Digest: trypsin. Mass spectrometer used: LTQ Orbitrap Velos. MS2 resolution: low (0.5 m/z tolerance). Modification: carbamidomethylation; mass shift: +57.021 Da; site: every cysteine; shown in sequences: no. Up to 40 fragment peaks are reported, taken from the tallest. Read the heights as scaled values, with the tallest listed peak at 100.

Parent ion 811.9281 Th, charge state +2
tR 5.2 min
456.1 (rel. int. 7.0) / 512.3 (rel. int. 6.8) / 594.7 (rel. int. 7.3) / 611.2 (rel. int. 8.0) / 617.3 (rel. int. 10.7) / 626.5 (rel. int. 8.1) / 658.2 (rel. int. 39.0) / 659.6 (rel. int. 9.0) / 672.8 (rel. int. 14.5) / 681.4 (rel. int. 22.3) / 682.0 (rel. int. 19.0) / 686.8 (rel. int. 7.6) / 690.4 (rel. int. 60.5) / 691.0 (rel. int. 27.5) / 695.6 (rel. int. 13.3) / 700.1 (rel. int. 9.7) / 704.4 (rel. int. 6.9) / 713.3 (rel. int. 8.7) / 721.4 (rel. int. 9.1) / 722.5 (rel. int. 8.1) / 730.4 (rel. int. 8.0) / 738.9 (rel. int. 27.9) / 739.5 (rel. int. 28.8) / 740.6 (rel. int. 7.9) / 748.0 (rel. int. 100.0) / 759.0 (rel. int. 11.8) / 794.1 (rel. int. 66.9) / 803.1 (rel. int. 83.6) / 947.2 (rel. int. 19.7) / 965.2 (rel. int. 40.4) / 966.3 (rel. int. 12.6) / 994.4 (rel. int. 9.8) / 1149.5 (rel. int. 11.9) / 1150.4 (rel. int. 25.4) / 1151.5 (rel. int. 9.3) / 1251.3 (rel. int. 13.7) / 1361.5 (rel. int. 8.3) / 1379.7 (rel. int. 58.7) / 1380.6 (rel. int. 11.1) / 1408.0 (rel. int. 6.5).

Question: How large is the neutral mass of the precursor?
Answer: That works out to 1621.842 Da: (m/z − 1.00728) × 2.

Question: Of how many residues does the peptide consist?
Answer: It contains 14 residues.

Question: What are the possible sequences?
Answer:
1. KSQEGKPKEHTEPK | 99%

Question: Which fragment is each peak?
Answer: 512.3 [b5-H2O] | 611.2 [y5] | 658.2 [b6] | 690.4 [b12++] | 704.4 [y12++] | 738.9 [b13++ or y13-H2O++] | 748.0 [y13++] | 803.1 [prec-H2O++] | 965.2 [y8] | 966.3 [y8 13C] | 994.4 [b9-H2O] | 1149.5 [b10] | 1150.4 [y10] | 1151.5 [y10 13C] | 1361.5 [b12-H2O] | 1379.7 [b12] | 1380.6 [b12 13C]

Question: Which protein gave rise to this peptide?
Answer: Calpastatin (CAST, P20810), residues 51 to 64.

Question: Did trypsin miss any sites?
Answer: 2 skipped, after K1 and K8.

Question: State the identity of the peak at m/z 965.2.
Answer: For m/z 965.2, the assignment is y8: the last 8 residues (PKEHTEPK), charge 1+.